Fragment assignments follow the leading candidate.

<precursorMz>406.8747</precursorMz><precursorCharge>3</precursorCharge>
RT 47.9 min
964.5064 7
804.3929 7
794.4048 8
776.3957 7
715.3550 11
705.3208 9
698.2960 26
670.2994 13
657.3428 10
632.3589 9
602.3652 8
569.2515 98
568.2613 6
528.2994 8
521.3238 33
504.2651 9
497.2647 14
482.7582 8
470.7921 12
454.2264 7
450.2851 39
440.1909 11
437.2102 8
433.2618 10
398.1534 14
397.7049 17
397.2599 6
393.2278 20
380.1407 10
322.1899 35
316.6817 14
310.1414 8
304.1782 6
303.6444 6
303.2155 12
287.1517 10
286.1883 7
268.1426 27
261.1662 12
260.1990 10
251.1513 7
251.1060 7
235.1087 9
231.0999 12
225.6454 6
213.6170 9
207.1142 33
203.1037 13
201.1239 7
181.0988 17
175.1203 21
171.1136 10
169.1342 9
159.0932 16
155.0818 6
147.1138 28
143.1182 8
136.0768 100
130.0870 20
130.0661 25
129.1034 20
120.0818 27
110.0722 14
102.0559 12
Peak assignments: 102.0559 is immonium E | 120.0818 is immonium F | 129.1034 is y1-H2O | 130.0870 is y1-NH3 | 147.1138 is y1 | 159.0932 is immonium W | 225.6454 is y3++ | 261.1662 is y4++ | 268.1426 is b2 | 286.1883 is y2-NH3 | 303.2155 is y2 | 316.6817 is y5-H2O++ | 433.2618 is y3-NH3 | 450.2851 is y3 | 454.2264 is b3 | 521.3238 is y4 | 569.2515 is b4 | 632.3589 is y5-H2O | 670.2994 is a5 | 698.2960 is b5
Possible identities:
* (pyro)-QRWDEAFRK	99%
PTMs: cyclisation to pyroglutamate on the N-terminus
Chemical formula: C55H79N17O15
Error: +6.6 ppm
Share of listed intensity explained: 42%
Bond coverage: 7 of 8
From protein: DNA repair nuclease/redox regulator APEX1 (APEX1, P27695)
Residues: 186-194
Protein's organism: Homo sapiens
Order not shown by the fragments: Q1-R2

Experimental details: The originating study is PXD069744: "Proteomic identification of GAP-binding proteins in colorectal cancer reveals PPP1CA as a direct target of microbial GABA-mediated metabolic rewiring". The material is from Homo sapiens. Proteolysis: trypsin. The instrument was Orbitrap Fusion Lumos, and the fragmentation method was HCD.